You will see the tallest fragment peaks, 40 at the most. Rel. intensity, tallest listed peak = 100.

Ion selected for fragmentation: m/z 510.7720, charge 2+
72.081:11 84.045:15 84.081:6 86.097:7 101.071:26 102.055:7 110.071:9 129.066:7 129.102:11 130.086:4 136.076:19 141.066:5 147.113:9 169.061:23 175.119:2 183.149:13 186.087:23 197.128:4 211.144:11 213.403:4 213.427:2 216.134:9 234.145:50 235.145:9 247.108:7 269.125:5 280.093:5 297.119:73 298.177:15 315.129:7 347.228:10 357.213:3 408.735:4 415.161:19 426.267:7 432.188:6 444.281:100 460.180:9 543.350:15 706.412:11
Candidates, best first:
1. EGQYVPLSK | confident, 99%
Theoretical neutral mass: 1019.5288 Da | Error: +0.7 ppm | Intensity explained: 86% | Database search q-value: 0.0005 | Protein: Aminopeptidase (DPMN_193970, A0A9D3Y1E4) | Position in protein: 836-844 | Organism: Dreissena polymorpha | Measured neutral mass: 1019.529 Da | Residues whose order the peaks leave open: E1-Q3
What each peak is:
72.081 11 V immonium
84.045 15 E-H2O immonium
84.081 6 K-NH3 immonium
86.097 7 L/I immonium
101.071 26 Q immonium
102.055 7 a1
110.071 9 unassigned
129.066 7 unassigned
129.102 11 y1-H2O
130.086 4 y1-NH3
136.076 19 Y immonium
141.066 5 unassigned
147.113 9 y1
169.061 23 b2-H2O
175.119 2 unassigned
183.149 13 internal-PL-CO
186.087 23 internal-GQ
197.128 4 internal-VP
211.144 11 internal-PL
213.403 4 unassigned
213.427 2 unassigned
216.134 9 y2-H2O
234.145 50 y2
235.145 9 unassigned
247.108 7 unassigned
269.125 5 unassigned
280.093 5 unassigned
297.119 73 b3-H2O
298.177 15 internal-PLS
315.129 7 b3
347.228 10 y3
357.213 3 unassigned
408.735 4 y7-H2O^2+
415.161 19 unassigned
426.267 7 y4-H2O
432.188 6 unassigned
444.281 100 y4
460.180 9 b4-H2O
543.350 15 y5
706.412 11 y6

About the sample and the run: This one is from Dreissena polymorpha. Digestion protease: trypsin. Recorded on Q Exactive HF.